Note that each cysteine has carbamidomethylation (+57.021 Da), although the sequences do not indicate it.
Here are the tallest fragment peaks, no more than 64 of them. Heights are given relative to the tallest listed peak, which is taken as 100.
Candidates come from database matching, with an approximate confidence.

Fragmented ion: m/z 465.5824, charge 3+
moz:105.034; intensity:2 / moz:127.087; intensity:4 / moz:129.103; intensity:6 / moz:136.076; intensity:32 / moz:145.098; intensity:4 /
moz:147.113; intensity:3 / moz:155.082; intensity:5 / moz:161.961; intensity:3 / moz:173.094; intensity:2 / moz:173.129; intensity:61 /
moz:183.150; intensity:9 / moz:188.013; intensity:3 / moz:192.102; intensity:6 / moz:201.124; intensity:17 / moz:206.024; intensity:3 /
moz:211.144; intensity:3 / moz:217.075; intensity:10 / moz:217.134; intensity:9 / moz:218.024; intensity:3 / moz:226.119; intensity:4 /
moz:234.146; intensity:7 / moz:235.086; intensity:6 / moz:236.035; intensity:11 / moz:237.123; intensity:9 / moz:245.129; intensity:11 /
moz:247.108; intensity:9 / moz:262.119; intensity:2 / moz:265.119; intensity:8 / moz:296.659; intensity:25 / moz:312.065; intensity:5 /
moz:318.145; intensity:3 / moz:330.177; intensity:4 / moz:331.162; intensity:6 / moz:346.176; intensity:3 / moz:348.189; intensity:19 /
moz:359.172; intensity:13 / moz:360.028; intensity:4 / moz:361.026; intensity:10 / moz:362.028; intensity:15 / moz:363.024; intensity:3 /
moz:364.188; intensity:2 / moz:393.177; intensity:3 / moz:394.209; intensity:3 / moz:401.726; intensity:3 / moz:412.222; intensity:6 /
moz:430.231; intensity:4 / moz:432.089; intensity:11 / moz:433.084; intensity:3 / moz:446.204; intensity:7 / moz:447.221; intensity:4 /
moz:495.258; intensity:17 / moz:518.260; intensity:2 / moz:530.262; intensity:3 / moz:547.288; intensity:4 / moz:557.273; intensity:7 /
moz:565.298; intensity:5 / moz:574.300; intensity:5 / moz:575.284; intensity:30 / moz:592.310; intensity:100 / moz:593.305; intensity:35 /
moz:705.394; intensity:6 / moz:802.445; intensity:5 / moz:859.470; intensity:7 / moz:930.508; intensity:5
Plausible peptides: {"SLYTAGPLPFNSK": "99%"}
Elemental formula: C65H99N15O19
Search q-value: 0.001
Neutral mass: 1393.725 Da
Order not shown by the fragments: S1-L2
Marked peaks: y1 = 147.113; y2 = 234.146; y3 = 348.189; y4 = 495.258; y5 = 592.310; y5²⁺ = 296.659; y6 = 705.394; y7 = 802.445; y7²⁺ = 401.726; y8 = 859.470; y9 = 930.508; b2 = 201.124; b3 = 364.188; y1-H2O = 129.103; y3-H2O = 330.177; y3-NH3 = 331.162; y5-H2O = 574.300; b3-H2O = 346.176; b4-H2O = 447.221; b5-H2O = 518.260; b6-H2O = 575.284; a2 = 173.129; int GP-CO = 127.087; int TA-CO = 145.098; int GP = 155.082; int TA = 173.094; int PL-CO = 183.150; int PL = 211.144; int PF-CO = 217.134; int AGP = 226.119; int YT-CO = 237.123; int PF = 245.129; int YT-H2O = 247.108; int FN = 262.119; int YT = 265.119; int PFN = 359.172; int YTAG = 393.177; int PFNS = 446.204; imm(Y) = 136.076

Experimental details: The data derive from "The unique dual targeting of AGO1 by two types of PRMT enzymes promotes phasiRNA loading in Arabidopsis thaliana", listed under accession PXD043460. The origin of the sample is Arabidopsis thaliana. SDS-PAGE band excised, reduced (DTT), alkylated (iodoacetamide), in-gel trypsin digest; nanoLC C18 (Easy-nLC 1000) coupled to Q Exactive Plus, positive mode, DDA top10 HCD. Conditions of this sample: extract: in-gel trypsin digest. The proteins had been digested by trypsin.